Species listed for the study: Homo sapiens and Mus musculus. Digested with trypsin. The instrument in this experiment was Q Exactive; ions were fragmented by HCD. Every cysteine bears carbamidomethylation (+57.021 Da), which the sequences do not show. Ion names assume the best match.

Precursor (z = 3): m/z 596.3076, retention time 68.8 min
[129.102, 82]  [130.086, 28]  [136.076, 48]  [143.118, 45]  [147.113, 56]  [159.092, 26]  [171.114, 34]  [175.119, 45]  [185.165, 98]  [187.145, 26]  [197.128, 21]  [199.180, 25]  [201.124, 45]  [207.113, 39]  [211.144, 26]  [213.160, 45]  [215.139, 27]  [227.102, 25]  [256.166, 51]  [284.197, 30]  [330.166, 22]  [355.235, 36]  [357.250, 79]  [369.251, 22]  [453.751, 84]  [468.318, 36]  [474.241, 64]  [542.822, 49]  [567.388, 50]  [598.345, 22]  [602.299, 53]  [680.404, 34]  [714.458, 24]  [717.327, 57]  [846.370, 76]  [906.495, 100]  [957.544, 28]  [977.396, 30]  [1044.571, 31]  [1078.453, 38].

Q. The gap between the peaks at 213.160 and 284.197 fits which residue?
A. The two peaks differ by 71.037; this matches alanine (A), residue mass 71.037.

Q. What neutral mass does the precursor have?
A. Result 1785.901 Da; calc: (m/z − 1.00728) × 3.

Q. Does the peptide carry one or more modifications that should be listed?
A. Nope.

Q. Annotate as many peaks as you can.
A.
175.12,y1
185.17,a2
213.16,b2
256.17,int(IAA)
284.20,b3
355.24,b4
369.25,int(IAAL)
468.32,b5
474.24,y4
602.30,y5
717.33,y6
846.37,y7
1078.45,y9

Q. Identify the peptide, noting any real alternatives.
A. {"VIAALLQTMEDQGNQR": "99%"}

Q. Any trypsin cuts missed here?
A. None.

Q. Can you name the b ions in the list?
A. b2, b3, b4 and b5.

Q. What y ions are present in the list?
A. y1, y4, y5, y6, y7 and y9.